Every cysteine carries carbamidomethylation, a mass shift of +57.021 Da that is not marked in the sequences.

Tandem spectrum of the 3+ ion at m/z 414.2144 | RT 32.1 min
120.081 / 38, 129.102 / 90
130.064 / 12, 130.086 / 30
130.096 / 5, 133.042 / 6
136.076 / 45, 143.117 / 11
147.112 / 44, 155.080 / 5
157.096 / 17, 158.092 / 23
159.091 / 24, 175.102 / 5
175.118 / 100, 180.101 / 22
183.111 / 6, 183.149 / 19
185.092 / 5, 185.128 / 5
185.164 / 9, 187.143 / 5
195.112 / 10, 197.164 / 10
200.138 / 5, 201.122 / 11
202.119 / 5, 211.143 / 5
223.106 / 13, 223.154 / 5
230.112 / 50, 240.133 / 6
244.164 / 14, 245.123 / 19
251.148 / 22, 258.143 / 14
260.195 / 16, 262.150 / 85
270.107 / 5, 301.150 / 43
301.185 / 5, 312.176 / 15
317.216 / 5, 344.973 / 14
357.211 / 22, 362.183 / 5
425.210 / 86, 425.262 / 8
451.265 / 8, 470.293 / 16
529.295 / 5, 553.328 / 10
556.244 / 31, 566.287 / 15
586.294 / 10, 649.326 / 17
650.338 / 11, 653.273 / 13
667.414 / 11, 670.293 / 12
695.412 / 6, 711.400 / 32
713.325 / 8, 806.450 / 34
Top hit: KEVLTNMYSR
P(correct): 0.99
Monoisotopic mass: 1239.6282 Da
Backbone bonds with an ion: 8 of 9
Species: Mus musculus
Neutral mass: 1239.621 Da
Residues the ladder does not order: K1-E2
Matched peaks: 175.118 (y1); 262.150 (y2); 425.210 (y3); 556.244 (y4); 670.293 (y5); 258.143 (b2); 357.211 (b3); 470.293 (b4); 158.092 (y1-NH3); 245.123 (y2-NH3); 653.273 (y5-NH3); 240.133 (b2-H2O); 553.328 (b5-H2O); 136.076 (immonium Y)

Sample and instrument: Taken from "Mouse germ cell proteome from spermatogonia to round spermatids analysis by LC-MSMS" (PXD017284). This sample is of Mus musculus origin. Protease: trypsin. The measurements used Q Exactive HF as the mass spectrometer and HCD for fragmentation.